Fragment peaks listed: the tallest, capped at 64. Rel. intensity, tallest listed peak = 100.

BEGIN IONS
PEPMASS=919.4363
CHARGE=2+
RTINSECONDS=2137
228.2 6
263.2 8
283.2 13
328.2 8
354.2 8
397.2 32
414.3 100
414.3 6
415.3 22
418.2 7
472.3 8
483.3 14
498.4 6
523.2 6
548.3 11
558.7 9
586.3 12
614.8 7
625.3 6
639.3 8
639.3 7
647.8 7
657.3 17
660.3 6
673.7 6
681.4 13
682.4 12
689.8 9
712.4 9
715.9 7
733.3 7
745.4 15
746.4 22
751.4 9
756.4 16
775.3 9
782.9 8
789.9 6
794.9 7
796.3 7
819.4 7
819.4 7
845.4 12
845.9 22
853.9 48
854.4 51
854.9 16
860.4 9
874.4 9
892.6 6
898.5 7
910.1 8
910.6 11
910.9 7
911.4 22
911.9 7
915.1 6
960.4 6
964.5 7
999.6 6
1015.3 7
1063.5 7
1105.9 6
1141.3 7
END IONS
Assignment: ADALTNAVAHVDDMPNAL - very strong
Calculated monoisotopic mass: 1836.8676 Da
Error: -5.2 ppm
Cleavages seen: 9 of 17
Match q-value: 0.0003
Protein match: Hemoglobin subunit alpha (HBA1, P69905)
Neutral mass: 1836.858 Da
Peaks accounted for: 397.2 -> y4-NH3, 414.3 -> y4, 472.3 -> b5, 586.3 -> b6, 639.3 -> b7-H2O, 657.3 -> b7, 660.3 -> y6, 756.4 -> b8, 775.3 -> y7, 853.9 -> b17 2+, 874.4 -> y8, 910.6 -> prec-H2O 2+, 964.5 -> b10, 1063.5 -> b11

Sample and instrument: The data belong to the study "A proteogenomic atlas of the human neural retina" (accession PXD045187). In terms of species, the sample is from Homo sapiens. Sample details: material: neural retina; clinical group: healthy (no visual impairment). The sample was digested using chymotrypsin. Spectra from timsTOF Pro 2. The fragment scans are low resolution (about ±0.5 m/z).